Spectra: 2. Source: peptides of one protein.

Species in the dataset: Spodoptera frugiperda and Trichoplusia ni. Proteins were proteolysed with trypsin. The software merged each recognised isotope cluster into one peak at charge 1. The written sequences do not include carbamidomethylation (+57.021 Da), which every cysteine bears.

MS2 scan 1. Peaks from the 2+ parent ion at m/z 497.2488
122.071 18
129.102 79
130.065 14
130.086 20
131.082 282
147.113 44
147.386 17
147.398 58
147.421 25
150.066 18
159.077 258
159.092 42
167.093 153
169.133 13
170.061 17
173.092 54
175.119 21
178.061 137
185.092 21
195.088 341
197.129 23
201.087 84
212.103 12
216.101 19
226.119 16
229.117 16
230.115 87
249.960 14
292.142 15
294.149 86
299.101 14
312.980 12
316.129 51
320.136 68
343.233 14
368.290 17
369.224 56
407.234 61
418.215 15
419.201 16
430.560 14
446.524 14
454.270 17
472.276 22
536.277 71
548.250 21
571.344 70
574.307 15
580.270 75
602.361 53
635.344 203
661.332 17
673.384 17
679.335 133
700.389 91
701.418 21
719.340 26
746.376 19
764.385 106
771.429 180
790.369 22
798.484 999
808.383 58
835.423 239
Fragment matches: 129.102 [y1-H2O], 130.086 [y1-NH3], 131.082 [a2], 147.113 [y1], 159.077 [b2], 212.103 [b3-H2O], 230.115 [b3], 294.149 [y2], 343.233 [y3-CH4SO], 407.234 [y3], 418.215 [y7²⁺], 472.276 [y4-CH4SO], 536.277 [y4], 571.344 [y5-CH4SO], 635.344 [y5], 700.389 [y6-CH4SO], 746.376 [y6-H2O], 764.385 [y6], 771.429 [y7-CH4SO], 835.423 [y7]
Rank 1: SAAEVELM(ox)K
Assignment confidence: 99%

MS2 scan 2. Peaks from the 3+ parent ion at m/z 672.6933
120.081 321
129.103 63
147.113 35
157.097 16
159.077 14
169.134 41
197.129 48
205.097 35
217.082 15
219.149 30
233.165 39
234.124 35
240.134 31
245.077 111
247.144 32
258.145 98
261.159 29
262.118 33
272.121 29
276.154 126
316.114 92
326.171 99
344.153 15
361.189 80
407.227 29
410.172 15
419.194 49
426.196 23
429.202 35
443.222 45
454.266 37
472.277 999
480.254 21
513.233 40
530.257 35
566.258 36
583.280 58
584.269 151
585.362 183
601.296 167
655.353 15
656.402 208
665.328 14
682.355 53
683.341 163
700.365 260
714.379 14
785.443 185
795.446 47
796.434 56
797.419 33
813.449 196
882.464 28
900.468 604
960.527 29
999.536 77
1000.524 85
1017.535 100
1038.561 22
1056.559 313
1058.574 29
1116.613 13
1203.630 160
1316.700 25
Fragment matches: 120.081 [imm F], 129.103 [y1-H2O], 147.113 [y1], 157.097 [internal GV], 159.077 [b2], 169.134 [internal PV-CO], 197.129 [internal PV], 205.097 [internal FG], 217.082 [internal DE-CO], 233.165 [internal LF-CO], 240.134 [b3-H2O], 245.077 [internal DE], 258.145 [b3], 261.159 [internal LF], 276.154 [y2], 316.114 [internal DEA], 326.171 [internal PVE], 419.194 [internal FGVD], 429.202 [internal DEAL], 454.266 [y4-H2O], 472.277 [y4], 513.233 [b6-NH3], 530.257 [b6], 583.280 [b7-H2O], 584.269 [b7-NH3], 585.362 [y5], 601.296 [b7], 656.402 [y6], 682.355 [b8-H2O], 683.341 [b8-NH3], 700.365 [b8], 785.443 [y7], 795.446 [b9-H2O], 813.449 [b9], 882.464 [y8-H2O], 900.468 [y8], 960.527 [b10], 999.536 [y9], 1017.535 [b11], 1056.559 [y10], 1116.613 [b12], 1203.630 [y11], 1316.700 [y12]
Rank 1: TGVSNAAVLFGVDEALPVEK
Assignment confidence: 99%

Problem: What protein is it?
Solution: Xaa-Pro aminopeptidase 3 (LOC113494580, A0A7E5VKQ5, Trichoplusia ni).

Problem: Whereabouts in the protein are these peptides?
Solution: TGVSNAAVLFGVDEALPVEK (169-188), SAAEVELMK (245-253).

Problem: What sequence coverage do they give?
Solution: Covered residues: 29/507 (6%).